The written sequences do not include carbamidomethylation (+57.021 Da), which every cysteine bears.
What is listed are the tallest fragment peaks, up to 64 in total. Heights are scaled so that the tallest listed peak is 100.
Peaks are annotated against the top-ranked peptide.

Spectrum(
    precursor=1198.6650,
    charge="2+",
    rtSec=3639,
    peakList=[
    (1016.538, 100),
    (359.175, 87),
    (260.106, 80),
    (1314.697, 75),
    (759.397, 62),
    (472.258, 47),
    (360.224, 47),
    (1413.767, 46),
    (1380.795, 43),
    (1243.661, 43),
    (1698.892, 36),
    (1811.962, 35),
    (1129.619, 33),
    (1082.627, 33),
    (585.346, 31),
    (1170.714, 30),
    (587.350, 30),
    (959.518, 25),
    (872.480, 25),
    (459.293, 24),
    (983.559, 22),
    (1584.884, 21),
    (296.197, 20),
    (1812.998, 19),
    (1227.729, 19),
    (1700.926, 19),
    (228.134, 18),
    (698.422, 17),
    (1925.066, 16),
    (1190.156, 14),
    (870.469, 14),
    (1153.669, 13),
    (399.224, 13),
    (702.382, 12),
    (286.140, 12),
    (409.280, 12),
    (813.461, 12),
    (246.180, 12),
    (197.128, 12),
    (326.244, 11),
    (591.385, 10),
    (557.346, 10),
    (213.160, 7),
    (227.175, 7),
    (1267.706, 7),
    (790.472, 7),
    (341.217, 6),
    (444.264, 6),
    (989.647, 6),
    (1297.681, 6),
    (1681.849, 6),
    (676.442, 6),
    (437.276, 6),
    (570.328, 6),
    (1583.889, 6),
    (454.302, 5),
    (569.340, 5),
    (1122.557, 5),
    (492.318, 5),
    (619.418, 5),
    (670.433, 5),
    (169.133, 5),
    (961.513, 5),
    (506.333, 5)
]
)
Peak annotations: 246.180 y2, 360.224 y3, 459.293 y4, 587.350 y5, 702.382 y6, 759.397 y7, 872.480 y8, 959.518 y9, 1016.538 y10, 1129.619 y11, 1243.661 y12, 1314.697 y13, 1413.767 y14, 1583.889 y15, 1698.892 y16, 1925.066 y18, 260.106 b2, 359.175 b3, 472.258 b4, 585.346 b5, 698.422 b6, 813.461 b7, 983.559 b8, 1082.627 b9, 1153.669 b10, 1267.706 b11, 1380.795 b12, 570.328 y5-NH3, 1297.681 y13-NH3, 444.264 a4, 557.346 a5, 670.433 a6, 1190.156 precursor-NH3(2+), 213.160 int VI, 227.175 int IL, 228.134 int QV, 286.140 int DK[+42.0106], 326.244 int VIL, 341.217 int QVI, 399.224 int LDK[+42.0106], 454.302 int QVIL
Hits: {"MQVILLDK[+42.0106]VANLGSLGDQVNVK": "99%"}
Modified residues: acetylation on K8
Elemental formula: C105H182N28O33S
Precursor mass error: +0.4 ppm
Intensity explained: 80%
Measured neutral mass: 2395.315 Da
Residues the ladder does not order: M1-Q2, V21-K22

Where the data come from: The sample: method: data-dependent acquisition. For digestion, trypsin was used. Tandem mass spectra were obtained by HCD.